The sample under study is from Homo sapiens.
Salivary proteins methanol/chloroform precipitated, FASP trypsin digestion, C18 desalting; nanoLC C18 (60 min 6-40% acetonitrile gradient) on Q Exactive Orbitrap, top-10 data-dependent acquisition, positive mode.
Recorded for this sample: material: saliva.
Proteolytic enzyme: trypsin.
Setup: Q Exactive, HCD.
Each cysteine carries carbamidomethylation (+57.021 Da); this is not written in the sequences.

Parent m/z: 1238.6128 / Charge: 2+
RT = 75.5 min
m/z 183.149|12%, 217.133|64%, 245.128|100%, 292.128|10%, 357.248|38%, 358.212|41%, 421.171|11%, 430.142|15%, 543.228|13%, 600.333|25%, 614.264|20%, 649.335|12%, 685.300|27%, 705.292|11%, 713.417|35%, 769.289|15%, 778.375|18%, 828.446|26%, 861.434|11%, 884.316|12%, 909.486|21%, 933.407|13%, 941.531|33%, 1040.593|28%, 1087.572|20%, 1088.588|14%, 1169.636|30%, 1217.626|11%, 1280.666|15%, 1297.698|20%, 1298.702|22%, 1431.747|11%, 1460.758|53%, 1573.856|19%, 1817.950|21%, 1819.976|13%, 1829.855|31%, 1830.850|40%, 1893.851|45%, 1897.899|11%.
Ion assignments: nothing assigned
Candidates: unassigned